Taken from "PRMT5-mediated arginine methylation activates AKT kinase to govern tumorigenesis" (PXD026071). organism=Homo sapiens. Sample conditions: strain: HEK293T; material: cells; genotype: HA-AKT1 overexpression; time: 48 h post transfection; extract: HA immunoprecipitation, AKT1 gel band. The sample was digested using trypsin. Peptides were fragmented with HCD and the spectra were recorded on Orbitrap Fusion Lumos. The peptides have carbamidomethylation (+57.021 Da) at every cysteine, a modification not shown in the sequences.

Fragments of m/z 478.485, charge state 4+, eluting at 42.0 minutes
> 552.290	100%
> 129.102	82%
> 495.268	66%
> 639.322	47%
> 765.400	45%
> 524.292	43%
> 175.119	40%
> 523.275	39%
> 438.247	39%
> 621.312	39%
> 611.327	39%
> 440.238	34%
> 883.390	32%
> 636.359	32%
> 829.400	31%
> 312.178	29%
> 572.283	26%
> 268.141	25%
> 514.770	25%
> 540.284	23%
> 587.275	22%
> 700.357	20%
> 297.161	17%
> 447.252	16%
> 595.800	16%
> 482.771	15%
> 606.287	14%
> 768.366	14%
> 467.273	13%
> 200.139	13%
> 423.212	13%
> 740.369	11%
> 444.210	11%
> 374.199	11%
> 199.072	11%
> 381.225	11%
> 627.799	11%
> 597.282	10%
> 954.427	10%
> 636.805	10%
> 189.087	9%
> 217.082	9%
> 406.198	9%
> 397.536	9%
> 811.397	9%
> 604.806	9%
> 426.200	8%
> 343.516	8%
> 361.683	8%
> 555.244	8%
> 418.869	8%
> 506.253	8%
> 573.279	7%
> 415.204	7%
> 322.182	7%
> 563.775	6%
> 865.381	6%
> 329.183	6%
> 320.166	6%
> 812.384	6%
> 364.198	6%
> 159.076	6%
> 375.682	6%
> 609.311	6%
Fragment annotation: 175.119 [y1]; 312.178 [y2]; 440.238 [y3]; 587.275 [y4]; 700.357 [y5]; 829.400 [y6]; 415.204 [y6 2+]; 514.770 [y8 2+]; 343.516 [y8 3+]; 572.283 [y9 2+]; 636.805 [y10 2+]; 268.141 [b2]; 381.225 [b3]; 438.247 [b4]; 495.268 [b5]; 552.290 [b6]; 639.322 [b7]; 320.166 [b7 2+]; 768.366 [b8]; 883.390 [b9]; 954.427 [b10]; 606.287 [b12 2+]; 423.212 [y3-NH3]; 523.275 [y4-CH4SO]; 636.359 [y5-CH4SO]; 765.400 [y6-CH4SO]; 811.397 [y6-H2O]; 406.198 [y6-H2O 2+]; 482.771 [y8-CH4SO 2+]; 506.253 [y8-NH3 2+]; 540.284 [y9-CH4SO 2+]; 563.775 [y9-NH3 2+]; 604.806 [y10-CH4SO 2+]; 627.799 [y10-H2O 2+]; 364.198 [b3-NH3]; 621.312 [b7-H2O]; 375.682 [b8-H2O 2+]; 865.381 [b9-H2O]; 597.282 [b12-H2O 2+]; 467.273 [a5]; 524.292 [a6]; 611.327 [a7]; 740.369 [a8]; 189.087 [internal SE-CO]; 199.072 [internal SE-H2O]; 200.139 [internal AK]; 217.082 [internal SE]; 329.183 [internal AKE]; 444.210 [internal EDAK]
Plausible peptides: {"(pyro)-QRLGGGSEDAKEIM(ox)QHR": "high, 99%"}
Molecular formula: C77H127N27O28S
Share of listed intensity explained: 83%
Bonds covered: 15 of 16
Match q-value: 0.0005
Protein match: RAC-alpha serine/threonine-protein kinase (AKT1, P31749)
Precursor neutral mass: 1909.911 Da
Residues the ladder does not order: Q1-R2